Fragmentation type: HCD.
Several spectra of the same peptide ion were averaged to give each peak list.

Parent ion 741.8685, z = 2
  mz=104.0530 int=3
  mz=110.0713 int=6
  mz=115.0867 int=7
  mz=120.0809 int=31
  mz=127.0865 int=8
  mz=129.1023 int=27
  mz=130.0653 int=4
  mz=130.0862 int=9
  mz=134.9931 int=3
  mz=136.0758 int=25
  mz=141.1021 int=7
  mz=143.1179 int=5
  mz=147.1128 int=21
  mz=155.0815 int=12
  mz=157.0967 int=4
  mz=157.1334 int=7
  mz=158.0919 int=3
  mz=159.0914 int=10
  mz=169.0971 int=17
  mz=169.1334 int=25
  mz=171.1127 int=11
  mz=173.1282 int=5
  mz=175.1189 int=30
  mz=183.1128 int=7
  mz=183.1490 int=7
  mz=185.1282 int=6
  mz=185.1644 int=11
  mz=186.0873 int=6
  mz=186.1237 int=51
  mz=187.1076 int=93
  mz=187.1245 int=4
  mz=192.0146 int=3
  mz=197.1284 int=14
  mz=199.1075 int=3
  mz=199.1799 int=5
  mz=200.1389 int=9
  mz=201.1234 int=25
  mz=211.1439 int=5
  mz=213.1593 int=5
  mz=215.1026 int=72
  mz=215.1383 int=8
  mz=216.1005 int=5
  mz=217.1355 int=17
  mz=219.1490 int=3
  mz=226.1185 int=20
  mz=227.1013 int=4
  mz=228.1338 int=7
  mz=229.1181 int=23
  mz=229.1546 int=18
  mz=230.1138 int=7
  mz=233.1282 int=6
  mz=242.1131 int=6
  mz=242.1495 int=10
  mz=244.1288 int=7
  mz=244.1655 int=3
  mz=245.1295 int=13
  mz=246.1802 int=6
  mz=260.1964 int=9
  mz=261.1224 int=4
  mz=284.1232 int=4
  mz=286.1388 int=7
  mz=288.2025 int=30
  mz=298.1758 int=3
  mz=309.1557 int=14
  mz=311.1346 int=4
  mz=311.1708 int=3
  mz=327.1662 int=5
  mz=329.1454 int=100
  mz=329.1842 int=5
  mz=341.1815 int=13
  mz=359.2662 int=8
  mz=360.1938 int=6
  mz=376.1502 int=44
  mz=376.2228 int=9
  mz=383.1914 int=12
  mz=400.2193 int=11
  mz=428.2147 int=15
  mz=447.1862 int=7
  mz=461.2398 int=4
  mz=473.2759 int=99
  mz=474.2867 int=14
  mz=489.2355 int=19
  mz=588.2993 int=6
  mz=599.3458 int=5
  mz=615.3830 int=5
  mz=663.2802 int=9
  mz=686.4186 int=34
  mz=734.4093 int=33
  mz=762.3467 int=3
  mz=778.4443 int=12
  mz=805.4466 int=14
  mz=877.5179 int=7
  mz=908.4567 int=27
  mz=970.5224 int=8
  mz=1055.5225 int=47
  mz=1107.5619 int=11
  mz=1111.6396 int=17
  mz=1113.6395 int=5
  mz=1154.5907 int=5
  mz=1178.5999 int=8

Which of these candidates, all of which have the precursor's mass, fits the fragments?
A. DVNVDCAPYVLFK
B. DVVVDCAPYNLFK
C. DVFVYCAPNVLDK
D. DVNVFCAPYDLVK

D = DVNVFCAPYDLVK. Looking at matched b and y ions, we get 6 for A, 2 for B, 4 for C and 12 for D.

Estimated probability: 0.99
Fragment annotation: y1+ = 147.1128, y2+ = 246.1802, y3+ = 359.2662, y4+ = 474.2867, y6+ = 734.4093, y7+ = 805.4466, y8+ = 908.4567, y9+ = 1055.5225, y10+ = 1154.5907, b2+ = 215.1026, b3+ = 329.1454, b4+ = 428.2147, y1-H2O+ = 129.1023, y1-NH3+ = 130.0862, y2-NH3+ = 229.1546, b3-H2O+ = 311.1346, a2+ = 187.1076, a4+ = 400.2193, PYD internal = 376.1502, APYD internal = 447.1862, PYDL internal = 489.2355, PYDLV internal = 588.2993, immonium F = 120.0809, immonium Y = 136.0758